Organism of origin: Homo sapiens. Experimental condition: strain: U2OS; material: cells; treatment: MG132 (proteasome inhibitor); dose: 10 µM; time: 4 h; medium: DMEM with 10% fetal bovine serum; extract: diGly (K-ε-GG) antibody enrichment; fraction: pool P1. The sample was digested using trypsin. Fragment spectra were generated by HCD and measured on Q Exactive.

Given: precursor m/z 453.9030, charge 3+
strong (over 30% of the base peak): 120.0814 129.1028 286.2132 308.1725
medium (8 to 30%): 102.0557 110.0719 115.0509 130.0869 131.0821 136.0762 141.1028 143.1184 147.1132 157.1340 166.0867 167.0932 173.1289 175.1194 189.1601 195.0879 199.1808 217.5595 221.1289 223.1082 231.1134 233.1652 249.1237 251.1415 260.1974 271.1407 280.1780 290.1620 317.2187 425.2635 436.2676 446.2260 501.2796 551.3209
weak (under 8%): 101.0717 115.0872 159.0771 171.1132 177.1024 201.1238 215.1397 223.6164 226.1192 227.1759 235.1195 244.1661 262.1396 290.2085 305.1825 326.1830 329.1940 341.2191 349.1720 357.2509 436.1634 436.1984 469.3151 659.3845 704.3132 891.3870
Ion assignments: y1 at 147.1132; y2 at 262.1396; y3 at 349.1720; y4 at 446.2260; y4++ at 223.6164; y8 at 891.3870; b2 at 227.1759; b3 at 469.3151; y1-H2O at 129.1028; y1-NH3 at 130.0869; y3-H2O++ at 166.0867; a2 at 199.1808
Assignment: ILK(gg)PC(cam)STPSDK
Chance of being right: 99%
Chemical formula: C57H98N16O20S
Error: +0.6 ppm
Bond coverage: 6 of 10
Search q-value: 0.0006
Taxon: Homo sapiens
Observed mass: 1358.687 Da